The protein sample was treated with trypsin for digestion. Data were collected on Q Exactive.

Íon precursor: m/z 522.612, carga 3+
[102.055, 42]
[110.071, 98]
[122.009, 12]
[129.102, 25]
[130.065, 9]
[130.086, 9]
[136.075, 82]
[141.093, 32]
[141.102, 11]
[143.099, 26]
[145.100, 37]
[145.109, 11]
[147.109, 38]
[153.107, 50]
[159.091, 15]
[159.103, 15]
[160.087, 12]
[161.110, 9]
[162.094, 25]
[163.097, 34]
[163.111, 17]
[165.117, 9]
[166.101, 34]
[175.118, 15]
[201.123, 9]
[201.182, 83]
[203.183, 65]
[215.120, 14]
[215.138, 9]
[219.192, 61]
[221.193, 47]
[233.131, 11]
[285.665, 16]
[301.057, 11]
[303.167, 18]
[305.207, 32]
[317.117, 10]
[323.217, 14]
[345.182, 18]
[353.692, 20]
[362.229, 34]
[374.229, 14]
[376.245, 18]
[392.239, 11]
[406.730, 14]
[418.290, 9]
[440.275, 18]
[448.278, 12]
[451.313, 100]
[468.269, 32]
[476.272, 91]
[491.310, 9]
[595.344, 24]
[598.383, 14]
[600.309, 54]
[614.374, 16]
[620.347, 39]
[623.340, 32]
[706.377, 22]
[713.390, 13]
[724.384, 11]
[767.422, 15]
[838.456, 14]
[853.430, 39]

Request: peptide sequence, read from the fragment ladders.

Converting the precursor at m/z 522.612 (3+) to neutral mass gives 1564.814 Da.

y ions, from the C-terminus, starting at water plus a proton (19.018):
y1 451.313: +432.295 = K(+304.21)
y2 600.309: +148.996 = C(+45.99)
y3 713.390: +113.081 = L/I
Remaining mass between the last y ion and MH+: 852.43 = residues not identified by this step

b series, N-terminal end first, starting from the mass of a proton (1.007):
b1 362.229: +361.222 = G with the terminal +304.21
b2 476.272: +114.043 = N
b3 623.340: +147.068 = F
b4 724.384: +101.044 = T
b5 853.430: +129.046 = E
From: last b ion; to: whole peptide (MH+ - H2O); difference: 694.38 = residues not identified by this step

Matched peptide: (itraq8)-GNFTELC(mmts)K(itraq8). Calculated mass: 1564.820 Da. The ladders do not distinguish L from I.

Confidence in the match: 0.99
Peak labels: imm E (102.06), intact tag (305.21), b1 (362.23), a2 (448.28), y1 (451.31), b2 (476.27), a3 (595.34), y2 (600.31), b3 (623.34), b4-H2O (706.38), y3 (713.39), b4 (724.38), b5 (853.43)